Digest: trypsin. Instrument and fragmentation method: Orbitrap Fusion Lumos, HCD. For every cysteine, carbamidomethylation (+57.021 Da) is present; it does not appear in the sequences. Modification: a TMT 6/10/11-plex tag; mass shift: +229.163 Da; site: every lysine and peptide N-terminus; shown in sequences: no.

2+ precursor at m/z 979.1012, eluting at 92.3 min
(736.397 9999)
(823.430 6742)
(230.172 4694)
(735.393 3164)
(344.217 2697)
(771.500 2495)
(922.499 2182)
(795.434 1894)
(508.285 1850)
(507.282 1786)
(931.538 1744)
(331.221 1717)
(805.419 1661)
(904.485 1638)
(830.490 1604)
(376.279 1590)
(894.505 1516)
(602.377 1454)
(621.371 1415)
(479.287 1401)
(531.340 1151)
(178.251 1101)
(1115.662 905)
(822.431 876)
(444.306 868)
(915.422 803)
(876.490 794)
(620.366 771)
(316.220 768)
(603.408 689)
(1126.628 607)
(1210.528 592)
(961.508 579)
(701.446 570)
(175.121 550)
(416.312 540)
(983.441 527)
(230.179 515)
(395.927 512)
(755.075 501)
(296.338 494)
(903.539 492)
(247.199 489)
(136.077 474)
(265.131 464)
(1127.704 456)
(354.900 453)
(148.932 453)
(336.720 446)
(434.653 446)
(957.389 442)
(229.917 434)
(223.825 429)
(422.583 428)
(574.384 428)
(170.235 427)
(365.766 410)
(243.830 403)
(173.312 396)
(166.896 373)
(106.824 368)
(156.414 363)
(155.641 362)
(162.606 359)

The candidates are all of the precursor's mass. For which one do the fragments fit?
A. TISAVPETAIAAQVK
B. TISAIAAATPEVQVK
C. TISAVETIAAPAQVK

C fits best. b and y ions that find a matching peak: 7 for A, 6 for B and 12 for C.

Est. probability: 99%
Annotated peaks: cleaved tag (230.17), b(1) (331.22), y(1) (376.28), a(2) (416.31), b(2) (444.31), b(3) (531.34), a(4) (574.38), b(4) (602.38), y(3) (603.41), y(10)-NH3^2 (620.37), b(5) (701.45), y(5) (771.50), b(6) (830.49), a(7) (903.54), b(7) (931.54), b(9) (1115.66), y(9) (1127.70)